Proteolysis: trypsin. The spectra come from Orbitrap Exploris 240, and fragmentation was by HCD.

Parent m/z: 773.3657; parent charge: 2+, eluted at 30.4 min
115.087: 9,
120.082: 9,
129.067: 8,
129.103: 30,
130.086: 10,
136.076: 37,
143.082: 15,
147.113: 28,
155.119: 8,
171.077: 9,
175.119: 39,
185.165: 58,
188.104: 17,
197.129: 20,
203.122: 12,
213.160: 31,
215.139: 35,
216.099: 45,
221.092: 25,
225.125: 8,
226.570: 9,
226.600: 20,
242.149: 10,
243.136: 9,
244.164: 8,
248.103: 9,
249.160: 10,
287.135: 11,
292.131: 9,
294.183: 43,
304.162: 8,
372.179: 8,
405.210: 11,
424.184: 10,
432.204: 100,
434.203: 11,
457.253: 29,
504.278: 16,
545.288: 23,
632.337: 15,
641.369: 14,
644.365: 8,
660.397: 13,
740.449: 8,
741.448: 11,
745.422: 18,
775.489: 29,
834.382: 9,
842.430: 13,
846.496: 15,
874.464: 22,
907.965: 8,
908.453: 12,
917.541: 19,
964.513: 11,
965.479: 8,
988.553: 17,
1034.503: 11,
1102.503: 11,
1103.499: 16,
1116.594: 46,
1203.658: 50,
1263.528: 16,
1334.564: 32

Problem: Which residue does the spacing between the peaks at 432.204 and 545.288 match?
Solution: Spacing 113.084 -> leucine or isoleucine (L/I), residue mass 113.084.

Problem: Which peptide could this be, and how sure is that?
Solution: LVAC[+57.0215]DDNNVIPC[+57.0215]R
Reliability: 99%
Lower-ranked matches: none

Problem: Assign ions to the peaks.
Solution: 175.119 y1, 185.165 a2, 213.160 b2, 432.204 y3, 545.288 y4, 1102.503 y9

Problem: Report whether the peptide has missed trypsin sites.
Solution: No.

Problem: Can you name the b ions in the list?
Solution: b2.

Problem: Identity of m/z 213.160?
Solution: The peak at m/z 213.160 is the ion b2, which here means the first 2 residues (LV), charge 1+.

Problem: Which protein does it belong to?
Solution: Lycopene epsilon cyclase, chloroplastic (LUT2, Q38932), residues 226 to 238; the same sequence is also encoded elsewhere (other genes: 4).